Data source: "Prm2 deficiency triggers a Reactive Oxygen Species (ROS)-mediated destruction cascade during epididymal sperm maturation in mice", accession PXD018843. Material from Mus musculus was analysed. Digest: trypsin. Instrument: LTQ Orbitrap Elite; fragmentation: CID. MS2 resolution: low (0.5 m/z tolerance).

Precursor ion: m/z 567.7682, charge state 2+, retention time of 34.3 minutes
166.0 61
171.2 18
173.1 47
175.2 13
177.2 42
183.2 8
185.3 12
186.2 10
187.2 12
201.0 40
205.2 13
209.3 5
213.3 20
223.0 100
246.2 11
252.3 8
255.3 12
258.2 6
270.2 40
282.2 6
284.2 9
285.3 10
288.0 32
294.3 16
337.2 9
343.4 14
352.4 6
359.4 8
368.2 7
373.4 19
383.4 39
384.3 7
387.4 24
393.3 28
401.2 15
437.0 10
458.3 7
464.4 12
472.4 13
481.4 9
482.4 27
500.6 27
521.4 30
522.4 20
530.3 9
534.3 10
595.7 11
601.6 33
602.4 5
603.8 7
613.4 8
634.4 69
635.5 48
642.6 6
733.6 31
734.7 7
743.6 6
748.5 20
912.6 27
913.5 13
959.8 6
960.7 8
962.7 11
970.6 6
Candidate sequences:
  ATDVM[Oxidation]AHVAGF (99%)
Modifications: oxidation on M5 | Chemical formula: C49H75N13O16S | Calculated monoisotopic mass: 1133.5175 Da | Error: +3.8 ppm | Cleavages seen: 9 of 10 | Taxon: Mus musculus | Observed mass: 1133.522 Da | Residues the ladder does not order: A1-T2
Peak annotations: 223.0 y2+; 166.0 y1+; 173.1 b2+; 270.2 b3-H2O+; 601.6 y6+; 288.0 b3+; 393.3 y4+; 912.6 b9+; 387.4 b4+; 748.5 y7+; 294.3 y3+; 205.2 y2-H2O+; 913.5 b9+ 13C; 962.7 y9+; 534.3 b5+; 530.3 y5+; 359.4 a4+; 602.4 y6+ 13C